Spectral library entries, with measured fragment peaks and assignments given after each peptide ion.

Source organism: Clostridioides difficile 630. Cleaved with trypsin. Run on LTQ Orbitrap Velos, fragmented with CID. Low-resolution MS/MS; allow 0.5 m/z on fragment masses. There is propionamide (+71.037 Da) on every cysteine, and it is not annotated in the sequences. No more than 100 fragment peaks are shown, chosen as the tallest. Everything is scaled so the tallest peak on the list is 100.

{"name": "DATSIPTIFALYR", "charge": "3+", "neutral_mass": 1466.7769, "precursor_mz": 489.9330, "mz_values": [159.09, 187.07, 199.13, 261.55, 288.13, 294.13, 335.26, 338.22, 339.46, 343.18, 357.18, 372.51, 374.30, 377.34, 382.21, 386.41, 387.37, 391.36, 392.29, 400.22, 428.11, 442.23, 443.82, 451.31, 452.32, 455.83, 457.35, 458.34, 459.41, 460.53, 464.71, 465.34, 466.25, 469.52, 470.25, 471.99, 473.65, 474.43, 475.34, 478.04, 478.93, 481.13, 481.84, 496.43, 500.25, 500.87, 509.15, 509.79, 522.36, 523.33, 529.34, 530.31, 547.68, 553.68, 556.14, 556.93, 559.37, 562.67, 565.76, 566.46, 576.69, 577.46, 581.85, 588.83, 590.00, 591.00, 596.42, 632.55, 633.81, 635.00, 639.23, 640.09, 641.56, 642.50, 643.43, 650.40, 668.28, 669.45, 670.46, 672.48, 676.53, 677.35, 678.37, 684.53, 686.38, 763.42, 771.55, 781.41, 782.49, 783.23, 789.63, 790.50, 799.44, 800.58, 883.51, 893.58, 904.54, 980.67, 999.68, 1017.66], "intensity_values": [3, 4, 2, 2, 4, 2, 34, 19, 7, 4, 1, 3, 2, 4, 7, 6, 2, 18, 1, 4, 1, 1, 2, 24, 3, 3, 6, 2, 2, 5, 19, 3, 1, 6, 10, 13, 11, 2, 1, 100, 2, 4, 3, 3, 15, 3, 6, 3, 29, 4, 4, 5, 3, 2, 3, 19, 3, 2, 8, 2, 3, 2, 6, 2, 2, 5, 1, 22, 3, 1, 3, 9, 28, 3, 2, 2, 5, 39, 7, 4, 2, 4, 5, 2, 3, 2, 2, 17, 10, 2, 2, 2, 10, 1, 3, 2, 2, 2, 2, 1], "label": ["a2", "b2", "", "", "b3", "", "", "y2", "", "", "", "", "", "", "", "", "", "b8-H2O++", "", "b8++", "", "", "", "y3", "y3 13C", "", "", "", "", "", "b9-H2O++", "", "", "", "b5-H2O", "", "b9++", "", "", "", "", "", "", "", "b10-H2O++", "", "", "", "y4", "y4 13C", "", "", "", "", "", "b11-H2O++", "", "", "b11++", "", "", "", "", "", "", "y10++", "", "y11-H2O++", "", "", "", "", "y11++", "", "", "", "", "y5", "y5 13C", "", "", "", "", "", "b7", "", "", "b8-H2O", "", "", "", "", "b8", "b8 13C", "y7", "", "", "", "", ""]}
Estimated confidence: 99%